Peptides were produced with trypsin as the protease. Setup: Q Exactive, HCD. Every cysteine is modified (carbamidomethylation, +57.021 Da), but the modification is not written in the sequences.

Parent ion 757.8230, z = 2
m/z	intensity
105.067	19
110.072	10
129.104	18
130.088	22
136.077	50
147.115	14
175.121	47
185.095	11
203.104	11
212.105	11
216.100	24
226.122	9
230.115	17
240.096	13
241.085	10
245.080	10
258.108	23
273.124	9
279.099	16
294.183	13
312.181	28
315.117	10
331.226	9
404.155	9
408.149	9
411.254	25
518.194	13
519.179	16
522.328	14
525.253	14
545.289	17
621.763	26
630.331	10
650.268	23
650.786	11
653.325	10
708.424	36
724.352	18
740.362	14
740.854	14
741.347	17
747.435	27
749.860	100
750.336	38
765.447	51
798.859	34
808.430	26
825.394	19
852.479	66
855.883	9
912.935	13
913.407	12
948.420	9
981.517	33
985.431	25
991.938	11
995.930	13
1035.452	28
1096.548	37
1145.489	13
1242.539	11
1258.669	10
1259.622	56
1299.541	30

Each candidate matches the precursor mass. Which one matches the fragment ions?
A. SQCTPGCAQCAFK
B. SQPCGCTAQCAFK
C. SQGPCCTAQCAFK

The answer is C, SQGPCCTAQCAFK.

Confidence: 99%
Peak identities:
| m/z | ion |
|---|---|
| 1299.541 | y11 |
| 621.763 | y10^2 |
| 985.431 | y8 |
| 216.100 | b2 |
| 650.268 | y11^2 |
| 130.088 | y1-NH3 |
| 825.394 | y7 |
| 724.352 | y6 |
| 129.104 | y1-H2O |
| 525.253 | y4 |
| 147.115 | y1 |
| 294.183 | y2 |
| 1242.539 | y10 |
| 653.325 | y5 |
| 273.124 | b3 |